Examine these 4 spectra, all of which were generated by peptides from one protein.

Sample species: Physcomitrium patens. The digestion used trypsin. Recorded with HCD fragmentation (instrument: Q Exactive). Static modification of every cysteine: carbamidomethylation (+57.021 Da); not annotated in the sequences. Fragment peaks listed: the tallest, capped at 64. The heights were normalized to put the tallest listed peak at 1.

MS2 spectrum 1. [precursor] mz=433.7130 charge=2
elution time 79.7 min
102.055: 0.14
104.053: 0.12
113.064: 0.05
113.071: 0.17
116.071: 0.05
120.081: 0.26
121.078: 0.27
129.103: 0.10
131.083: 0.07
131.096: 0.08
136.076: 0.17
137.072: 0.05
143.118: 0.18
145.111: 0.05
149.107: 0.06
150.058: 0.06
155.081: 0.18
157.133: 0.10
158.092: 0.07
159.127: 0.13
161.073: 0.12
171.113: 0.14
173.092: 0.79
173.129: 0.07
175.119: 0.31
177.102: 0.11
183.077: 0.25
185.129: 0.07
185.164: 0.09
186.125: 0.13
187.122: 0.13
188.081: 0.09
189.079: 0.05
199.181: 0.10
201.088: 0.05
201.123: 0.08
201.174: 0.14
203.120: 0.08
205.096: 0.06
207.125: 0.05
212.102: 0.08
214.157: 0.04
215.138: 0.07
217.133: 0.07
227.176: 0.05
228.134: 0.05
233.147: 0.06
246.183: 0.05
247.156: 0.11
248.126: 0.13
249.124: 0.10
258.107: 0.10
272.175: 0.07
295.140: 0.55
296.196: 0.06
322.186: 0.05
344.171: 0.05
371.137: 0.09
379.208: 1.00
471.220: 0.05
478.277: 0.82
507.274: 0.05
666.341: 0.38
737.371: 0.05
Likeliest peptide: EAGMVGFR
Est. probability: 0.99
Close rivals: none close
Explained peaks: 379.21 [y3], 478.28 [y4], 173.09 [a2], 666.34 [y6], 175.12 [y1], 120.08 [immonium F], 183.08 [b2-H2O], 102.06 [a1], 104.05 [immonium M], 177.10 [GF-CO internal], 258.11 [b3], 371.14 [b4-H2O], 158.09 [y1-NH3], 205.10 [GF internal], 737.37 [y7], 201.09 [b2], 322.19 [y2]

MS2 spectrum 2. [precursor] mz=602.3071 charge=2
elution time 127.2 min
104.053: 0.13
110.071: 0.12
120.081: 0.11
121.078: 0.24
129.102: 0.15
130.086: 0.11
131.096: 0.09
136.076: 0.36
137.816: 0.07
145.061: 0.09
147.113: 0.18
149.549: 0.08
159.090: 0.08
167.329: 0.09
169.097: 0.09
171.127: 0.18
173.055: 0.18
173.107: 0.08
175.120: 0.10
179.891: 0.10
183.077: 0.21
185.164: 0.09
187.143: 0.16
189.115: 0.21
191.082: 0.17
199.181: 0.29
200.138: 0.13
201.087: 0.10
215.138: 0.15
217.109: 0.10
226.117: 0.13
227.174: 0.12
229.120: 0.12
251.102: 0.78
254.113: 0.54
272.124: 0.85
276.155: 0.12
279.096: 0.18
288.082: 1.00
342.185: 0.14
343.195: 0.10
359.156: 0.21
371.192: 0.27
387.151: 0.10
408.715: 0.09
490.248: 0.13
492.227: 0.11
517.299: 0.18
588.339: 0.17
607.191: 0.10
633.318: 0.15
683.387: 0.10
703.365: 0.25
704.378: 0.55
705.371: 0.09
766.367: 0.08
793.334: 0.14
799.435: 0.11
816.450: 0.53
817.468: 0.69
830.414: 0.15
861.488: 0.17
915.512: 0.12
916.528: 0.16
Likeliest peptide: DGDVITIDVEK
Est. probability: 0.99
Close rivals: none close
Explained peaks: 288.08 [b3], 272.12 [GDV internal], 817.47 [y7], 704.38 [y6], 359.16 [a4], 173.06 [b2], 147.11 [y1], 916.53 [y8], 129.10 [y1-H2O], 490.25 [y4], 276.16 [y2], 130.09 [y1-NH3], 387.15 [b4], 145.06 [a2]

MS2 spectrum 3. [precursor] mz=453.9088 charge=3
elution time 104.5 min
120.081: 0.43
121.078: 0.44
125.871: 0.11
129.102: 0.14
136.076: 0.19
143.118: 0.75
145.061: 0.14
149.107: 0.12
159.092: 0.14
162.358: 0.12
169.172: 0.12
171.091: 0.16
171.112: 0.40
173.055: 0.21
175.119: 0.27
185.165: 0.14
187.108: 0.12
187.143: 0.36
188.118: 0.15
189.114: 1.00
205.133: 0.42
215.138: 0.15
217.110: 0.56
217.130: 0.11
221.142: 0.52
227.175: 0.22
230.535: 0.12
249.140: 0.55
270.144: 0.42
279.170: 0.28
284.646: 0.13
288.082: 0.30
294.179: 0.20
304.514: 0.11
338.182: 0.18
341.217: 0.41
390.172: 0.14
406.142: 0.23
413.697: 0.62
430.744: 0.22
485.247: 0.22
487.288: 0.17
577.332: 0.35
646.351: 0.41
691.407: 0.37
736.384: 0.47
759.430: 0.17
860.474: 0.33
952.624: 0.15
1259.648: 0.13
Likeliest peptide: DGDVITIDVEKR
Est. probability: 0.99
Close rivals: none close
Explained peaks: 646.35 [y5], 860.47 [y7], 288.08 [b3], 175.12 [y1], 430.74 [y7++], 173.06 [b2], 759.43 [y6], 487.29 [y8++], 145.06 [a2]

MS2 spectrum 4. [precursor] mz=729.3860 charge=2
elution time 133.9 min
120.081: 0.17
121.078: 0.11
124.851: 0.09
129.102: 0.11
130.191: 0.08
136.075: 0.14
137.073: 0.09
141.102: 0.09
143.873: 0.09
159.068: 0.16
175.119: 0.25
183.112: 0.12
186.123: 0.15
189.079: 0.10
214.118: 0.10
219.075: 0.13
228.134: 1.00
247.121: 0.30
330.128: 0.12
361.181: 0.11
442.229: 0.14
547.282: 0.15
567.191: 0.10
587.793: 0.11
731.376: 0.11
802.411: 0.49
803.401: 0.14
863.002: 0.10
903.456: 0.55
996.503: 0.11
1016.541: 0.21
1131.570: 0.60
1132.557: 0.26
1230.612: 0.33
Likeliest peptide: INVDLTAQELADR
Est. probability: 0.99
Close rivals: none close
Explained peaks: 228.13 [b2], 1131.57 [y10], 903.46 [y8], 802.41 [y7], 175.12 [y1], 1016.54 [y9], 186.12 [NV-CO internal], 442.23 [b4], 731.38 [y6], 361.18 [y3], 214.12 [NV internal]

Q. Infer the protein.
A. dihydroxy-acid dehydratase (LOC112288744, A0A2K1JV99).

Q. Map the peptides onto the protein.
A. EAGMVGFR (151-158), DGDVITIDVEK (583-593), DGDVITIDVEKR (583-594), INVDLTAQELADR (596-608).

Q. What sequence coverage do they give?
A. The coverage comes to 33 of 642 residues, or 5%.